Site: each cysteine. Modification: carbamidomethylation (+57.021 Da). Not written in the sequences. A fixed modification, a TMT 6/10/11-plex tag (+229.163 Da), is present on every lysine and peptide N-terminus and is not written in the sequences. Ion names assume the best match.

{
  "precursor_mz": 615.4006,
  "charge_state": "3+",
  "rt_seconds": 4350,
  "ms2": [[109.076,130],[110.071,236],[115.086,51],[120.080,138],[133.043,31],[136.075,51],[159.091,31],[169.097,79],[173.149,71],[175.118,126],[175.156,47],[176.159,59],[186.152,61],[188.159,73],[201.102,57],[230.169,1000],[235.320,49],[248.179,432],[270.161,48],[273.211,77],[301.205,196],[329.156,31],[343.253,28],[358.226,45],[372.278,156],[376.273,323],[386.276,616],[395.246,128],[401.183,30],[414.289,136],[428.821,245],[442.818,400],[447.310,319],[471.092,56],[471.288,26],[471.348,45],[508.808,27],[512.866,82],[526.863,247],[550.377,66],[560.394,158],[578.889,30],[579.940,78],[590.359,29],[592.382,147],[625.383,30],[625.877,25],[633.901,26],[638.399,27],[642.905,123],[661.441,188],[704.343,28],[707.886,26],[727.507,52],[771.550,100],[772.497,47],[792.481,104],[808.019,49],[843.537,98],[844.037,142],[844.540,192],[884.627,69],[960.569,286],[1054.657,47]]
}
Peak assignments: 376.273 [y1+], 447.310 [y2+], 560.394 [y3+], 661.441 [y4+], 792.481 [y5+], 960.569 [y7+], 772.497 [y10++], 301.205 [b1+], 414.289 [b2+], 771.550 [b3+], 386.276 [b3++], 884.627 [b4+], 442.818 [b4++], 526.863 [b6++], 592.382 [b7++], 642.905 [b8++], 633.901 [b8-H2O++], 273.211 [a1+], 169.097 [int. PA], 401.183 [int. PAMT], 471.348 [int. LK], 230.169 [tag ion]
Suggested sequence: ALKIPAMTIAK [99%]
PTMs: only the fixed ones; Error: -7.5 ppm; Matched intensity: 58%; Bonds covered: 9 of 10; Source protein: 60 kDa heat shock protein, mitochondrial (Hspd1, P63038); Taxon: Mus musculus; Precursor neutral mass: 1843.180 Da; Order not shown by the fragments: P5-A6

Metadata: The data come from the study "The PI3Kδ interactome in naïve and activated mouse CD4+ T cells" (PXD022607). Sample source (organism): Mus musculus. Conditions of this sample: material: CD4+ T cell blasts; extract: streptavidin affinity purification; mixed: p110δ-AviTag vs control pull-down, unstimulated vs TCR-stimulated. Proteolysis: trypsin. The fragmentation method was HCD, and the measurements were made on Q Exactive Plus.